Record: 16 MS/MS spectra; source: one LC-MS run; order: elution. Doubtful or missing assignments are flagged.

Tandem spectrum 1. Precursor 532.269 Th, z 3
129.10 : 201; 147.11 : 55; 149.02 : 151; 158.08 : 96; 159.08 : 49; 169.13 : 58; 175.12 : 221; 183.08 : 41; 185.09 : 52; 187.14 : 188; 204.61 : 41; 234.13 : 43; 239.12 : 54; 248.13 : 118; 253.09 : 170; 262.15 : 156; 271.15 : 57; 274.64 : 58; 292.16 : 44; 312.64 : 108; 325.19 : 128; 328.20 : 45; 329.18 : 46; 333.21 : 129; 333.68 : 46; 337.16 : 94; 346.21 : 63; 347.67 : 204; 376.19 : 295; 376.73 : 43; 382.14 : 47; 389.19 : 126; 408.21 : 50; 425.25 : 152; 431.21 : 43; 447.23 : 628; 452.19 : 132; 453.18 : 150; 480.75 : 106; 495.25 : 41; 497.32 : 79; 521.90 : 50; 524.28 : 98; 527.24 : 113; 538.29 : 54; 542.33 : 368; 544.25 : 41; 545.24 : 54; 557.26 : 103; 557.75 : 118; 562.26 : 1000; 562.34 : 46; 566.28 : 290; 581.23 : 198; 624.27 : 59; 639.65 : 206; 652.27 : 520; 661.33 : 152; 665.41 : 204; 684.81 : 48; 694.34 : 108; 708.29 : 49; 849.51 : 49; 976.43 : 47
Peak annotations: y1 at 147.11, y3 at 346.21, y5 at 542.33, b2 at 271.15, b3 at 408.21, b3²⁺ at 204.61, b4 at 495.25, b4²⁺ at 248.13, b5 at 566.28, b6 at 694.34, b6²⁺ at 347.67, b9²⁺ at 527.24, y1-H2O at 129.10, y3-H2O at 328.20, y3-NH3 at 329.18, b4-H2O²⁺ at 239.12, b5-H2O²⁺ at 274.64, b7-H2O²⁺ at 389.19, a5 at 538.29, int(PVQ) at 325.19
ID: NRHSAQTEEPVQAK, 99%
Monoisotopic mass: 1593.7859 Da; Explained intensity: 26%; Bonds covered: 8 of 13; From protein: Pericentriolar material 1 protein (Pcm1, Q9R0L6); Position in protein: 1329-1342; Residues the ladder does not order: N1-R2, T7-E9, P10-V11, Q12-A13

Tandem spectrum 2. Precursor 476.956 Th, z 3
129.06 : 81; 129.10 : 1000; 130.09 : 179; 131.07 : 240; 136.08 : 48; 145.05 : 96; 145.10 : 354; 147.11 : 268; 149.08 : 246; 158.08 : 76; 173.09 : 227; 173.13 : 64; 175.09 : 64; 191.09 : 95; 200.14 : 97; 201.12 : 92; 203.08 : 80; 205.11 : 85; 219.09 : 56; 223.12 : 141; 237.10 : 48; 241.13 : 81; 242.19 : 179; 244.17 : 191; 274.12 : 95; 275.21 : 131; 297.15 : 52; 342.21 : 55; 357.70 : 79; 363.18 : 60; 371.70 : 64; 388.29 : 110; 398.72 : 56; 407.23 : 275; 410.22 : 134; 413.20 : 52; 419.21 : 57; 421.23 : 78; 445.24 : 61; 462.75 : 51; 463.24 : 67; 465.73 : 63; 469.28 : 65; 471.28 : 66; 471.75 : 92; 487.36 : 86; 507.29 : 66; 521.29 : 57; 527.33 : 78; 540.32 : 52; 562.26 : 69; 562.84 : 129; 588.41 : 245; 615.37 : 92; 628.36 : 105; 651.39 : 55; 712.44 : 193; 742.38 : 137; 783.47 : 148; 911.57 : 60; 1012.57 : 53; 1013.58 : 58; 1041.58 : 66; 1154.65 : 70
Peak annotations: y1 at 147.11, y2 at 275.21, b6²⁺ at 357.70, b7²⁺ at 407.23, b10 at 1154.65, y1-H2O at 129.10, y1-NH3 at 130.09, b7-NH3²⁺ at 398.72, prec-NH3³⁺ at 471.28
ID: QSQRLTVLLDKK, 80%; alternatively KQSQRLTVLLDK, 5%

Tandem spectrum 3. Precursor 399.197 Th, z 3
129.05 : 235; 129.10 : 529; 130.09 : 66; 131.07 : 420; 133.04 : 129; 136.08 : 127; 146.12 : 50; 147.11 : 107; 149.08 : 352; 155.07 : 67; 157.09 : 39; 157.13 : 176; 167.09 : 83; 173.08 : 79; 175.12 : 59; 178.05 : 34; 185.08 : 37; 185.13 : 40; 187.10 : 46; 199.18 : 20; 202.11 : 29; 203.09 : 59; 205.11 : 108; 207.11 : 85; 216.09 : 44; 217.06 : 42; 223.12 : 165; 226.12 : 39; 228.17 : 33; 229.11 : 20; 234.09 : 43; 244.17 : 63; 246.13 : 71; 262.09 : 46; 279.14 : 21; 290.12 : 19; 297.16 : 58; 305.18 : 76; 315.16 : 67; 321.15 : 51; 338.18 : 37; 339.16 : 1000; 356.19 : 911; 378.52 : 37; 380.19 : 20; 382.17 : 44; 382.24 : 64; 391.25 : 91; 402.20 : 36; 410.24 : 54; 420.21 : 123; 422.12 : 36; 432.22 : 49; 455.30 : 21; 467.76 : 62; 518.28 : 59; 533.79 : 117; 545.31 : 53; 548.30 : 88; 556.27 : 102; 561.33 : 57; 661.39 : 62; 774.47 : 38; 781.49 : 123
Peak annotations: y1 at 147.11, y3 at 305.18, y4 at 420.21, y5 at 548.30, y6 at 661.39, y7 at 774.47, y8²⁺ at 467.76, y9²⁺ at 518.28, b2 at 262.09, b3 at 422.12, y1-H2O at 129.10, y1-NH3 at 130.09, y4-H2O at 402.20, a1 at 133.04, a2 at 234.09
ID: C[+57.0215]TC[+57.0215]LLKDSAK, 90%
Monoisotopic mass: 1194.5737 Da; Explained intensity: 21%; Bonds covered: 8 of 9; From protein: Telomerase-binding protein EST1A (Smg6, P61406); Position in protein: 985-994; Residues the ladder does not order: S8-A9

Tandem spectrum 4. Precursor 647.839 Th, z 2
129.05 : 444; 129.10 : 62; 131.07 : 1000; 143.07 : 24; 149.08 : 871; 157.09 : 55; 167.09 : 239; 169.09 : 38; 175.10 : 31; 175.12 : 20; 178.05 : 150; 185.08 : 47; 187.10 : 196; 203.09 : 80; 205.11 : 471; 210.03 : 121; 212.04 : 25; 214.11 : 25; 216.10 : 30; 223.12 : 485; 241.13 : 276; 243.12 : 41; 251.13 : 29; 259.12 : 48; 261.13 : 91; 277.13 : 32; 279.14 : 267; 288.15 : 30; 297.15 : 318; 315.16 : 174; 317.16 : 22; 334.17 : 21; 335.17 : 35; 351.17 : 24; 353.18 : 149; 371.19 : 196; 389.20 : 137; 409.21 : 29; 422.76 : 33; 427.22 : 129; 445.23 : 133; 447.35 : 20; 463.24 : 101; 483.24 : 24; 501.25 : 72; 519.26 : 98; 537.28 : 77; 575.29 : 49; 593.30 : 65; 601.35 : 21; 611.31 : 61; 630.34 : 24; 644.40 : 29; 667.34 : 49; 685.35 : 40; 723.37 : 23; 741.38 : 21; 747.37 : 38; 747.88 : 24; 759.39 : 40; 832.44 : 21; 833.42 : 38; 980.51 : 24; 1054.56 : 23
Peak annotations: no assignments
ID: no peptide assigned

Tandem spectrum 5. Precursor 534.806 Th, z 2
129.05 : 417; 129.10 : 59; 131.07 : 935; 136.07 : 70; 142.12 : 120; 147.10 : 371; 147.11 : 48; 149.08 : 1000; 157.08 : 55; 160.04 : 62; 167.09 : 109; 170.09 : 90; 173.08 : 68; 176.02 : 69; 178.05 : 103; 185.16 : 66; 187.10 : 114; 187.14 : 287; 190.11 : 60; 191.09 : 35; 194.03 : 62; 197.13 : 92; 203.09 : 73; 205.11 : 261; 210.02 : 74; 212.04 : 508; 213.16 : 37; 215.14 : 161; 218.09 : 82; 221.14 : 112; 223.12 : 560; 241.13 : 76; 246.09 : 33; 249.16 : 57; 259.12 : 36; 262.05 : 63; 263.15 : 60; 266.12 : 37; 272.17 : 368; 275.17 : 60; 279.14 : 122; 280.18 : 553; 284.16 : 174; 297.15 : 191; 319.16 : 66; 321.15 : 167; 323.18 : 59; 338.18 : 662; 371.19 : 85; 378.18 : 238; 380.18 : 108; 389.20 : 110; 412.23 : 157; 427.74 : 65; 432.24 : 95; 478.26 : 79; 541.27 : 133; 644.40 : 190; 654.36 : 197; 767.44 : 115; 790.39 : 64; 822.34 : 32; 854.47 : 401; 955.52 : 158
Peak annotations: y1 at 147.11, y2 at 275.17, y3 at 412.23, y4 at 541.27, y5 at 654.36, y6 at 767.44, y7 at 854.47, y7²⁺ at 427.74, y8 at 955.52, y8²⁺ at 478.26, b2 at 215.14, y1-H2O at 129.10, b2-H2O at 197.13, b3-H2O at 284.16, a2 at 187.14
ID: ITSLIEHQK, 99%
Monoisotopic mass: 1067.5975 Da; Explained intensity: 20%; Bonds covered: 8 of 8; From protein: Zinc finger protein with KRAB and SCAN domains 3 (Zkscan3, Q91VW9); Position in protein: 491-499; Residues the ladder does not order: none

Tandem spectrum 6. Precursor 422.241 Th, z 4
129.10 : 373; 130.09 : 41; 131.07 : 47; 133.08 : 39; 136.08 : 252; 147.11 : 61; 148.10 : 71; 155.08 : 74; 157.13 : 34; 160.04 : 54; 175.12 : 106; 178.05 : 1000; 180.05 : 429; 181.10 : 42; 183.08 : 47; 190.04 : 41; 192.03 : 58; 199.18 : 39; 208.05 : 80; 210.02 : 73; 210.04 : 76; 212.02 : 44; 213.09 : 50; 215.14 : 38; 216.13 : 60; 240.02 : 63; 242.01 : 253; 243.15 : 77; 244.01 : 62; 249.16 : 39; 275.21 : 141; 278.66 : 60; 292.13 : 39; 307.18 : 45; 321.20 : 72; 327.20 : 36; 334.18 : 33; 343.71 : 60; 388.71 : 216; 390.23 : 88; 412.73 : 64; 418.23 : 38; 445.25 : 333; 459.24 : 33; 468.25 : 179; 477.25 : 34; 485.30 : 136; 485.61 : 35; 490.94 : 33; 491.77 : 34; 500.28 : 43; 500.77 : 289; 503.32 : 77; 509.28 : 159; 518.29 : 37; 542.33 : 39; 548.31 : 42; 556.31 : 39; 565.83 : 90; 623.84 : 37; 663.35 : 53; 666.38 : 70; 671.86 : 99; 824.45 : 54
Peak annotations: y1 at 175.12, y3³⁺ at 130.09, y4 at 485.30, y4²⁺ at 243.15, y5²⁺ at 307.18, y6²⁺ at 388.71, y7²⁺ at 445.25, y8²⁺ at 509.28, y9²⁺ at 565.83, y11²⁺ at 671.86, y12³⁺ at 490.94, b2 at 216.13, b5 at 556.31, b5²⁺ at 278.66, y8-NH3²⁺ at 500.77, y11-NH3²⁺ at 663.35, b3-NH3 at 327.20, imm(Y) at 136.08
ID: SKKPDLQIYQPGRR, 99%
Monoisotopic mass: 1684.9373 Da; Explained intensity: 32%; Bonds covered: 10 of 13; From protein: Telomerase-binding protein EST1A (Smg6, P61406); Position in protein: 137-150; Residues the ladder does not order: S1-K2, P4-D5, G12-R13

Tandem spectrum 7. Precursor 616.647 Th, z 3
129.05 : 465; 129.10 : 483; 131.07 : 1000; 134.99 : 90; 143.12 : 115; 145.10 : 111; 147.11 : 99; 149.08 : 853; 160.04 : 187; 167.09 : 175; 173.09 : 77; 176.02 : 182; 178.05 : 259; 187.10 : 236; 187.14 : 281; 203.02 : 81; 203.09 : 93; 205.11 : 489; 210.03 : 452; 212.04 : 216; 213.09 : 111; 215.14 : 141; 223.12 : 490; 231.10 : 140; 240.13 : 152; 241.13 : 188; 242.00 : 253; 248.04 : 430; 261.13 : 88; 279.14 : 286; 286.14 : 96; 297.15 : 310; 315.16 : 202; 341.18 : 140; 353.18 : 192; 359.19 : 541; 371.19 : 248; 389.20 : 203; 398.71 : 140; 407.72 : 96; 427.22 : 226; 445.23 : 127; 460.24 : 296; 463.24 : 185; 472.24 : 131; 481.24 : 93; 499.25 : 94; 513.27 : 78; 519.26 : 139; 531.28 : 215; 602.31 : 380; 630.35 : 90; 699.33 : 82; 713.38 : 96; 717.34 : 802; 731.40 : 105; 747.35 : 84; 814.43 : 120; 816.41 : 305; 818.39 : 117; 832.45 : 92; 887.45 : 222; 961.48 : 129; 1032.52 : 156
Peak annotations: no assignments
ID: no confident match

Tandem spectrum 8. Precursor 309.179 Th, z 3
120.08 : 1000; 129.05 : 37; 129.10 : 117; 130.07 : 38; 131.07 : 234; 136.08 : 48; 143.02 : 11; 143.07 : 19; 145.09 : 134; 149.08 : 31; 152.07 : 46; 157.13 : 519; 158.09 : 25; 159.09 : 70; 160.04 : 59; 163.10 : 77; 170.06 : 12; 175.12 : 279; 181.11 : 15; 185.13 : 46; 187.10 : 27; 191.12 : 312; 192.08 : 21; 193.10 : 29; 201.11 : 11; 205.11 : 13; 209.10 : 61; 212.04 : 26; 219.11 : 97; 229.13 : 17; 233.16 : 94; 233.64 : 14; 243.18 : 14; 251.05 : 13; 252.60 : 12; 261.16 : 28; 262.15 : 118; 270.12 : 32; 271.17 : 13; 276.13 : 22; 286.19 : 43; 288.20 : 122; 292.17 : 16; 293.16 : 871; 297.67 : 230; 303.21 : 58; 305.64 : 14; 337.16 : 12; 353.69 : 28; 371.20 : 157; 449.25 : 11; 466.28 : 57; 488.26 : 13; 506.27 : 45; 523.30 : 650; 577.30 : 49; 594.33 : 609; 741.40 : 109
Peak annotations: y1 at 175.12, y2 at 303.21, y3 at 466.28, y3²⁺ at 233.64, y4 at 523.30, y4²⁺ at 262.15, y5 at 594.33, y5²⁺ at 297.67, y6 at 741.40, y6²⁺ at 371.20, b2 at 185.13, y1-NH3 at 158.09, y2-NH3 at 286.19, y3-NH3 at 449.25, y4-NH3 at 506.27, y5-NH3 at 577.30, a2 at 157.13, int(FA-CO) at 191.12, int(FA) at 219.11, int(IF-CO) at 233.16, int(IF) at 261.16, int(FAG) at 276.13, int(YK) at 292.17, imm(F) at 120.08, imm(Y) at 136.08
ID: AIFAGYKR, 99%
Monoisotopic mass: 924.5181 Da; Explained intensity: 67%; Bonds covered: 6 of 7; From protein: Large ribosomal subunit protein eL33 (Rpl35a, O55142); Position in protein: 9-16; Residues the ladder does not order: A1-I2

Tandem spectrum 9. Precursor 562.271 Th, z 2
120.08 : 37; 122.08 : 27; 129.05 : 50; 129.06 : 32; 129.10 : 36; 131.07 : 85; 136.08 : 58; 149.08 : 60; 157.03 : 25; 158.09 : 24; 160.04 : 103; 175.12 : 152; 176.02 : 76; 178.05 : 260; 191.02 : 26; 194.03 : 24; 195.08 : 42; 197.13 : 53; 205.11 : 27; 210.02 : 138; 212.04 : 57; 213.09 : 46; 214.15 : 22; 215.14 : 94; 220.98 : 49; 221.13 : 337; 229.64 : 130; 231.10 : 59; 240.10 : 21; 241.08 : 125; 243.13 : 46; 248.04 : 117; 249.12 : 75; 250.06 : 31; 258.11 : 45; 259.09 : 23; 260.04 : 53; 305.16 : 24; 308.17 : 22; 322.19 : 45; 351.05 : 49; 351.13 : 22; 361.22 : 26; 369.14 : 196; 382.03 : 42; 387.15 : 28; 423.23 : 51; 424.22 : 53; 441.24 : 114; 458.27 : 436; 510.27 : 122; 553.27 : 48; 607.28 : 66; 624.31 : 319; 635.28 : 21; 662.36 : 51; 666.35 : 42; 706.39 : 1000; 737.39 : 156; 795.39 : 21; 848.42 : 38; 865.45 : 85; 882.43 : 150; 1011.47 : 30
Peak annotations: y1 at 175.12, y2 at 322.19, y3 at 423.23, y4 at 510.27, y5 at 624.31, y6 at 737.39, y7 at 865.45, b2 at 259.09, b3 at 387.15, y1-NH3 at 158.09, y2-NH3 at 305.16, y5-NH3 at 607.28, y7-NH3 at 848.42, y7-H2O²⁺ at 424.22, b2-H2O at 241.08, b3-H2O at 369.14, a2 at 231.10, imm(F) at 120.08
ID: EEQINSTFR, 99%
Monoisotopic mass: 1122.5306 Da; Explained intensity: 27%; Bonds covered: 7 of 8; From protein: HC protein (HC, A0A0C6E3V3); Position in protein: 309-317; Residues the ladder does not order: none

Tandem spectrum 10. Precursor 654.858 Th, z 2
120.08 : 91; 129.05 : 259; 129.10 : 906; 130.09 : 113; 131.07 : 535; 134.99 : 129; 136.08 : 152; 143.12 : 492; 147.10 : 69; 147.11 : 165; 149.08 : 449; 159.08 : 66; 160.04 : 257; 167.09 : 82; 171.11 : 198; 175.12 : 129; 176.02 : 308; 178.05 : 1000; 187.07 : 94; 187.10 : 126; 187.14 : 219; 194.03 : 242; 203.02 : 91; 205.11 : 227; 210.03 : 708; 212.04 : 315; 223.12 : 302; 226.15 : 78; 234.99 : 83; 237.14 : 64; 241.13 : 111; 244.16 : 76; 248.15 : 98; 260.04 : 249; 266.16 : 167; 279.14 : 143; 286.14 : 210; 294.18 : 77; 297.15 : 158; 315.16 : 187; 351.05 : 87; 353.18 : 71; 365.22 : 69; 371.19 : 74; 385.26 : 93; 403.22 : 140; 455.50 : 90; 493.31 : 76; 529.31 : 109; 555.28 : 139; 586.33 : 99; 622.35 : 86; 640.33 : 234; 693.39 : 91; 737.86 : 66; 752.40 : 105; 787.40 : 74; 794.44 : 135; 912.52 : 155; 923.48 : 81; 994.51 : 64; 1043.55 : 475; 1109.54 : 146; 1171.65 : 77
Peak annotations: y1 at 175.12, y3 at 385.26, y8 at 912.52, y9 at 1043.55, y10 at 1171.65, y10²⁺ at 586.33, b2 at 266.16, b2-H2O at 248.15
ID: HKMGEEVIPLR, 90%
Monoisotopic mass: 1307.7020 Da; Explained intensity: 11%; Bonds covered: 5 of 10; Residues the ladder does not order: G4-I8, P9-L10

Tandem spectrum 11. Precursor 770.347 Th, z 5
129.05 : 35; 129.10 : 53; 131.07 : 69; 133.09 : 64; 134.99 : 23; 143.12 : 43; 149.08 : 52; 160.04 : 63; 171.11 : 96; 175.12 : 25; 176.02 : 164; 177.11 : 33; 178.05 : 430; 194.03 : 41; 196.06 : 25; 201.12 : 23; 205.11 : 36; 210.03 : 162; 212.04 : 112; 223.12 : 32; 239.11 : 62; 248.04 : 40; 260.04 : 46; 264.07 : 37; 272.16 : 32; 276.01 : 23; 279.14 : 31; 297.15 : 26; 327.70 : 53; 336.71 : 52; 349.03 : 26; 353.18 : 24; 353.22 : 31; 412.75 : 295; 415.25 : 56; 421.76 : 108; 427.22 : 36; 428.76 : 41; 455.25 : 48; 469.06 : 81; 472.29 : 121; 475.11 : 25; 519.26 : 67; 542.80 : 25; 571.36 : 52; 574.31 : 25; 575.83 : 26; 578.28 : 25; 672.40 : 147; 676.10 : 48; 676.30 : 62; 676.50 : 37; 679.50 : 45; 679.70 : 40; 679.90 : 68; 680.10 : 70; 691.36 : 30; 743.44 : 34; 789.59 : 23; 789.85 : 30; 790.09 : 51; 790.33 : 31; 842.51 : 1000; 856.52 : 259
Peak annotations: no assignments
ID: unknown

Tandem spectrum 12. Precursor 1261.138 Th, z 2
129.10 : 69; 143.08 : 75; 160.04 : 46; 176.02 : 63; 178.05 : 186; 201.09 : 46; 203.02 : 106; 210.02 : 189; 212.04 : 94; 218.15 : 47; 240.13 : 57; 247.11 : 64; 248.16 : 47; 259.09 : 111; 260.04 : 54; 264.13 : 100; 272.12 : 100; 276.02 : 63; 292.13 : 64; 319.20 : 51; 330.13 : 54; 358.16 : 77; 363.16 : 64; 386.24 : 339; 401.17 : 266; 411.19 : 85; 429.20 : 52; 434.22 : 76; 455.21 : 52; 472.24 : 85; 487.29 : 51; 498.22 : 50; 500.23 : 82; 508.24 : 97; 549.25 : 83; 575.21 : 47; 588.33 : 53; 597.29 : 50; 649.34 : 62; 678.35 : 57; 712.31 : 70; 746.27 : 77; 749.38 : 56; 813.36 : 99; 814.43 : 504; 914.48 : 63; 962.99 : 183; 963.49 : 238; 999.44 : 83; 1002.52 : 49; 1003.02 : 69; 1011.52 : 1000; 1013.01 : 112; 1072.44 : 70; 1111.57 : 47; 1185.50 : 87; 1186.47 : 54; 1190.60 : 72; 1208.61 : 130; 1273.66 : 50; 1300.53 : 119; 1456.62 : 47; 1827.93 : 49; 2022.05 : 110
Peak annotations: y2 at 218.15, y4 at 386.24, y5 at 487.29, y6 at 588.33, y8 at 814.43, y13 at 1273.66, y19 at 1827.93, y20²⁺ at 962.99, y21 at 2022.05, y21²⁺ at 1011.52, b2 at 143.08, b3 at 272.12, b4 at 401.17, b5 at 500.23, b6 at 597.29, y1-H2O at 129.10, y21-H2O²⁺ at 1002.52, a5 at 472.24, int(AE) at 201.09, int(PAA) at 240.13, int(EE) at 259.09, int(AEE) at 330.13, int(EEV) at 358.16, int(PPSE) at 411.19, int(AEEV) at 429.20, int(EEVP) at 455.21, int(PPPSE) at 508.24, y20²⁺ M+1 at 963.49, y21-H2O²⁺ M+1 at 1003.02
ID: AAEEVPPPSEGLASTATVPETTPAAK, 90%
Monoisotopic mass: 2520.2595 Da; Explained intensity: 60%; Bonds covered: 12 of 25; From protein: Protein CASC3 (Casc3, Q8K3W3); Position in protein: 417-442; Residues the ladder does not order: P8-A13, S14-V18, P19-E20, P23-A24, A25-K26

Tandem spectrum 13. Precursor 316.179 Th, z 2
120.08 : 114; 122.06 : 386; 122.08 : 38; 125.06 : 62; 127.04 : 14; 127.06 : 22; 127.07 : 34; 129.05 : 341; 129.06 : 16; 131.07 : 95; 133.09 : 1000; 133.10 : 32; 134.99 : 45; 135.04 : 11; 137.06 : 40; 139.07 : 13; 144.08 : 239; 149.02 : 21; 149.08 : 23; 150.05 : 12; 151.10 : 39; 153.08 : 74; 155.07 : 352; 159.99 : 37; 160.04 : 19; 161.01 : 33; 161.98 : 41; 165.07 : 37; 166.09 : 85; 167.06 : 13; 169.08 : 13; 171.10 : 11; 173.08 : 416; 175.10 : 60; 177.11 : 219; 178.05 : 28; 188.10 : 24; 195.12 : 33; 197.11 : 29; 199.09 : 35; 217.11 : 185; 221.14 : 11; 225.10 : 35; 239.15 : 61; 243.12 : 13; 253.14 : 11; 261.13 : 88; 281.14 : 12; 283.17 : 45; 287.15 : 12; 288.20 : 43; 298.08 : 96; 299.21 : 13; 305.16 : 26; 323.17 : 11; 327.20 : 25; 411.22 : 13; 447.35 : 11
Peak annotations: no assignments
ID: unidentified

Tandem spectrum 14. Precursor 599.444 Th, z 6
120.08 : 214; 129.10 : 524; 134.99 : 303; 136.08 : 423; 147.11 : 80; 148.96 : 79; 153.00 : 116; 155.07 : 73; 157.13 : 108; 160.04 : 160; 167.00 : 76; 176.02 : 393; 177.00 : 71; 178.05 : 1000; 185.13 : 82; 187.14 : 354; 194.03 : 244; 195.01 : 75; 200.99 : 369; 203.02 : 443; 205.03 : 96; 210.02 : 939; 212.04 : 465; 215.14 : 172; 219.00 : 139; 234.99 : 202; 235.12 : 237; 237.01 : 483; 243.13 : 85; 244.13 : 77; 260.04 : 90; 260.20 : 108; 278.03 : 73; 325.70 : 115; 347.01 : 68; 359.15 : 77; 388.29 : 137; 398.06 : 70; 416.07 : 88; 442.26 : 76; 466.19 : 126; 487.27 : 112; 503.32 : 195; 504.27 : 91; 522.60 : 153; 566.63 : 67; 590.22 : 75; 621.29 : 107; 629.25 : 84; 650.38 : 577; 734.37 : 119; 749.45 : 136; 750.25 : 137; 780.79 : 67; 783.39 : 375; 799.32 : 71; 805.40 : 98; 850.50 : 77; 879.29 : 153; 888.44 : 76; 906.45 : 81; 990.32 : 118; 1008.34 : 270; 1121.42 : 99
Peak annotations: no assignments
ID: no reliable match

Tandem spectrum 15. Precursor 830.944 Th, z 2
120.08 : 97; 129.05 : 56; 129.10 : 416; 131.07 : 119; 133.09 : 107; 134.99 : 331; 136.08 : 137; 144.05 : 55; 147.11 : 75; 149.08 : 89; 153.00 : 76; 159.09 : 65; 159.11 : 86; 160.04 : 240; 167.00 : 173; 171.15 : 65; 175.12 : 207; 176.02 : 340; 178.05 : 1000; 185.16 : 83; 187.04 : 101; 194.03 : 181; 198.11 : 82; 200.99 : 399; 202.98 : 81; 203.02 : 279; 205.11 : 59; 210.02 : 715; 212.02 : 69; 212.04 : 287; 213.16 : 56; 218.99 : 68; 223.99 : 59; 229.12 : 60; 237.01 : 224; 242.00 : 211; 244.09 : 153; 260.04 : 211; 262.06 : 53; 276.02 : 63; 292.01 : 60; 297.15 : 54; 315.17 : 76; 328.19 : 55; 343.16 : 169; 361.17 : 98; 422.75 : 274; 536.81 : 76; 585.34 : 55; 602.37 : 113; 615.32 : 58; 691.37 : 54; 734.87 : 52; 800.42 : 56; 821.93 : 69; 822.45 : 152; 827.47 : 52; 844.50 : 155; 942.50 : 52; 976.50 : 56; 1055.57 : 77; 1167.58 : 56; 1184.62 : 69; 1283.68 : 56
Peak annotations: y1 at 175.12, y5 at 602.37, y7 at 844.50, y7²⁺ at 422.75, y9²⁺ at 536.81, b4 at 361.17, y5-NH3 at 585.34, y7-NH3 at 827.47, y8-NH3 at 942.50, y9-NH3 at 1055.57, y10-NH3 at 1184.62, y11-NH3 at 1283.68, b3-H2O at 244.09, b4-H2O at 343.16, prec-H2O²⁺ at 821.93
ID: SSSVVELDLEGTRIR, 90%
Monoisotopic mass: 1659.8792 Da; Explained intensity: 18%; Bonds covered: 5 of 14; From protein: La-related protein 7 (Larp7, Q05CL8); Position in protein: 90-104; Residues the ladder does not order: S1-V4, V5-E6, L7-D8, L9-E10, G11-I14

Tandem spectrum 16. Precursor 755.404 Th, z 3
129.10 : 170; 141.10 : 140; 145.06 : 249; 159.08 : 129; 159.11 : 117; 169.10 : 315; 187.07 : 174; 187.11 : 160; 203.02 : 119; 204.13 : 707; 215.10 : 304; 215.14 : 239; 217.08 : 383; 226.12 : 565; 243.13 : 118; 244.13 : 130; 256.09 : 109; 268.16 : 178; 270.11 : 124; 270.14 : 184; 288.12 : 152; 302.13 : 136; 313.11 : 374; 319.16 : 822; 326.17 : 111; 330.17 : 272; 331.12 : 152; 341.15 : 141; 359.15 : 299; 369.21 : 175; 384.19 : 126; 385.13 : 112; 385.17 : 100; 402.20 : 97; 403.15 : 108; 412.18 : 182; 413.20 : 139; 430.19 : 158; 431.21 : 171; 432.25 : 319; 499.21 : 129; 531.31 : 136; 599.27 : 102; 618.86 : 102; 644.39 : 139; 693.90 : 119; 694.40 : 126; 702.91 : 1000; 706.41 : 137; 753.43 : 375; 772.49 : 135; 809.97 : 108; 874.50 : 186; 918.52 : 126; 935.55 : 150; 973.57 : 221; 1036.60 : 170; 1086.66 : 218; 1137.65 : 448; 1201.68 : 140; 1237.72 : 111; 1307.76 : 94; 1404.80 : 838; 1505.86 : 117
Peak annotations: y2 at 204.13, y3 at 319.16, y13 at 1505.86, y13²⁺ at 753.43, b3 at 244.13, b5 at 430.19, b11²⁺ at 599.27, y2-NH3 at 187.11, y3-NH3 at 302.13, b3-H2O at 226.12, b5-H2O at 412.18, a2 at 129.10, a5 at 402.20, int(PDG) at 270.11, int(LPD) at 326.17, int(GSGE) at 331.12
ID: VGSGENNTFKYVKPITLPDGK, 55%

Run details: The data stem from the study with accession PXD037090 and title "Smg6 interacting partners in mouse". The sample was sourced from Mus musculus. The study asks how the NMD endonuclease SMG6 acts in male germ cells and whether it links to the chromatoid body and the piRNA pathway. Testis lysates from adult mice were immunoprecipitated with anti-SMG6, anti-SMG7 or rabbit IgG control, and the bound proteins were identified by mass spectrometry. The sample: material: testis lysate; treatment: immunoprecipitation with anti-SMG6. Peptides were produced with trypsin as the protease. Instrument: LTQ Orbitrap Elite, HCD.